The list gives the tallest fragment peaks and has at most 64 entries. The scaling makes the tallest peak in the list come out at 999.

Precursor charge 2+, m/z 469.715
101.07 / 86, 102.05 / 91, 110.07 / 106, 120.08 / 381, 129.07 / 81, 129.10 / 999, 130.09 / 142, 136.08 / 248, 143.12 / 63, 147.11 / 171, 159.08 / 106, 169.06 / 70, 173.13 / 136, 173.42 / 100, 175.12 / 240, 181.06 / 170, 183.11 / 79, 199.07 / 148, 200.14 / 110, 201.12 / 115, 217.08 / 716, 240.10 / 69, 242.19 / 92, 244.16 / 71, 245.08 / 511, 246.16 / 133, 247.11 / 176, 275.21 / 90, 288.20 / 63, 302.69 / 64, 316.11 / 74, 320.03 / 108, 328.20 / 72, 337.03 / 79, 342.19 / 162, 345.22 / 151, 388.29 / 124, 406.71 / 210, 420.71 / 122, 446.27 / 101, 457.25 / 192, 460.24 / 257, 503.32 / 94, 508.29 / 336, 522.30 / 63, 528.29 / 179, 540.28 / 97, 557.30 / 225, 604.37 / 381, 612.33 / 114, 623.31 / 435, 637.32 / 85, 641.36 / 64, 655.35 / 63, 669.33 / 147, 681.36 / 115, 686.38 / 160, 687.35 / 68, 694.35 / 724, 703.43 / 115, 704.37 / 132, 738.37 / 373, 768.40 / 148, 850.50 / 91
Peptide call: DEADYVAR (confidence 0.99)
Mods: none; Elemental formula: C39H59N11O16; Monoisotopic mass: 937.4141 Da; Bond coverage: 6 of 7; Measured neutral mass: 937.415 Da; Residues whose order the peaks leave open: D1-E2
Peak assignments:
immonium E 102.05
immonium Y 136.08
y1 175.12
a2 217.08
b2 245.08
y2 246.16
b3 316.11
y3-NH3 328.20
y3 345.22
y4 508.29
y5 623.31
y6 694.35
Probably mixed in: KAQTQFVTDLKK/3 at m/z 469.60, with y1 147.11, b2 200.14, y2 275.21, y3 388.29, y4 503.32, b5 557.30, y5 604.37, y6 703.43, b6 704.37, y7 850.50

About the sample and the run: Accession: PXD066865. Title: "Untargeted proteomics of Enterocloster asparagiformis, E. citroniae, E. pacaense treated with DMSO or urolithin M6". Sample conditions: material: cell lysate; treatment: vehicle (DMSO); time: 4 h. The proteins were cleaved with trypsin. Instrument: Orbitrap Fusion.